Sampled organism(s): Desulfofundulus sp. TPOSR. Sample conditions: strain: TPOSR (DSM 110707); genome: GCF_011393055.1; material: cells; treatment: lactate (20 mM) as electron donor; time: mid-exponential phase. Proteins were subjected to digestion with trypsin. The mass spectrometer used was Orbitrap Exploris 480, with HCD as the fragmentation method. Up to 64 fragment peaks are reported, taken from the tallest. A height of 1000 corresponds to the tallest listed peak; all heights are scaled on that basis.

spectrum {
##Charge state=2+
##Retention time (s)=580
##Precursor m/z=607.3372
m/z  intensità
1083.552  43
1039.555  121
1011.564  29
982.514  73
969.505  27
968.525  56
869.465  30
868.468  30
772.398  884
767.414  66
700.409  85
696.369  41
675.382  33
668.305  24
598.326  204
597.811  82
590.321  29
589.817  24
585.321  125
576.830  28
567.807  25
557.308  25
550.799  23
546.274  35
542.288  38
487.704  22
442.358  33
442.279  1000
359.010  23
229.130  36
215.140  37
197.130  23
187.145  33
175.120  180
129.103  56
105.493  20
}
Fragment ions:
y4 442.279
b7 772.398
y1 175.120
b10 1039.555
y9-NH3 982.514
y7-NH3 767.414
b9 968.525
y10-NH3 1083.552
y10-NH3 2+ 542.288
b2 215.140
y2-NH3 229.130
a2 187.145
y8-NH3 isotope 869.465
y8-NH3 868.468
a10 1011.564
y5 557.308
b2-H2O 197.130
y10 2+ 550.799
Matches:
1. LTNTARDPVAR (prob. 99%)
Formula: C50H88N18O17; Calculated monoisotopic mass: 1212.6575 Da; Precursor error: +1.9 ppm; Bonds covered: 6 of 10; Protein: Formate dehydrogenase (NADP) alpha subunit (SAMN02745219_03250, A0A1M6LVE9); Residues: 502-512; Measured neutral mass: 1212.660 Da